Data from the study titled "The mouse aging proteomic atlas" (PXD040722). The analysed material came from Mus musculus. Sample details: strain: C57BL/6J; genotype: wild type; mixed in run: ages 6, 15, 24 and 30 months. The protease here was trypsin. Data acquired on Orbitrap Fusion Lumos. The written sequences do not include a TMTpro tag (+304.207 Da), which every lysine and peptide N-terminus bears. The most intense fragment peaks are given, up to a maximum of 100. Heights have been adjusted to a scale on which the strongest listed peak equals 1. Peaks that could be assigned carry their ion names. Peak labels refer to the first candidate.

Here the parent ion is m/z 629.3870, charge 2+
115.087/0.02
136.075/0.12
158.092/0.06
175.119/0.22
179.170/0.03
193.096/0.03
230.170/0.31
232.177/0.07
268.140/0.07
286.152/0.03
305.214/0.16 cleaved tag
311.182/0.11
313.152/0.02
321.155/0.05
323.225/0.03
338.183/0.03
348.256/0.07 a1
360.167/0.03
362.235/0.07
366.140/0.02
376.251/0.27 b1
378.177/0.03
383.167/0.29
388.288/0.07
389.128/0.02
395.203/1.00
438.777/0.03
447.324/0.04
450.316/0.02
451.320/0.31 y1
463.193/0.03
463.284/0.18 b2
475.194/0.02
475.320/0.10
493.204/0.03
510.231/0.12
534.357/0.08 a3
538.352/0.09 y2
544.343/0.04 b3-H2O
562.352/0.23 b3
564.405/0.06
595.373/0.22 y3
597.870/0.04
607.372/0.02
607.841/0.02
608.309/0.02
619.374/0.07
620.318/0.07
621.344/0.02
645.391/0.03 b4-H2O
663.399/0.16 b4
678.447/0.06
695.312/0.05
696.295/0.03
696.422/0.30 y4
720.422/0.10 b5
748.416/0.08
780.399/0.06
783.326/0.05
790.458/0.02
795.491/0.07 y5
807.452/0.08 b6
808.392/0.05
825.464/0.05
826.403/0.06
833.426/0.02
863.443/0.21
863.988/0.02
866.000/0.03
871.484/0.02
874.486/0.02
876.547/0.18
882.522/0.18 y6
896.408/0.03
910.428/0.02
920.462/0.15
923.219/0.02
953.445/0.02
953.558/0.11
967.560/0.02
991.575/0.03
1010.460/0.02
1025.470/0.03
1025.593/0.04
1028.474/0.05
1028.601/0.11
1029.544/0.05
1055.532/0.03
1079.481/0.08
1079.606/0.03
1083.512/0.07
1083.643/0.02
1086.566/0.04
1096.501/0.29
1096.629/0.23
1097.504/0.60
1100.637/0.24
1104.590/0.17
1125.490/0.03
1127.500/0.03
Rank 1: ASVTGSK
Estimated probability: 0.99
Molecular formula: C42[13C]14H98N10[15N]4O17
Calculated monoisotopic mass: 1256.7585 Da
Share of listed intensity explained: 27%
Backbone bonds with an ion: 6 of 6
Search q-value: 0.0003